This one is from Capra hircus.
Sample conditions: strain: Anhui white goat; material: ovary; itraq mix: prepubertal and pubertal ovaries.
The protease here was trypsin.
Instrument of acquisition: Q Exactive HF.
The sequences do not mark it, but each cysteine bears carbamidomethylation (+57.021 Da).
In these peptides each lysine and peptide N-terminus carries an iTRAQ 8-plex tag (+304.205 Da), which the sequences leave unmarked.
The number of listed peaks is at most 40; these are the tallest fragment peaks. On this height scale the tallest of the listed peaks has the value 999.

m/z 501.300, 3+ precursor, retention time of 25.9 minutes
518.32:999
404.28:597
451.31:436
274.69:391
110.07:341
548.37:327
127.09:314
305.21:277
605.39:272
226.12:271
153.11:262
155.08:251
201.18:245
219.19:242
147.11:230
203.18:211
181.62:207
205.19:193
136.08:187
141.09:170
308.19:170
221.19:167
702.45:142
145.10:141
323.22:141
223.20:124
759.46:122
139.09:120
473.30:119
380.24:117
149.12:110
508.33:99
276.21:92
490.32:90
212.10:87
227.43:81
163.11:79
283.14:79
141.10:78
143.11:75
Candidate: VNPQGPGPK
Conf.: 0.99
Formula: C53[13C]14H112N18[15N]2O18; Monoisotopic mass: 1500.8874 Da; Share of listed intensity explained: 52%; Observed mass: 1500.878 Da; Order not fixed by the main ion series: P3-Q4
Assignments: internal GP-CO = 127.09, internal GP = 155.08, internal PQ = 226.12, y2++ = 274.69, intact tag = 305.21, b1+ = 404.28, y1+ = 451.31, a2+ = 490.32, b2+ = 518.32, y2+ = 548.37, y3+ = 605.39, y4+ = 702.45, y5+ = 759.46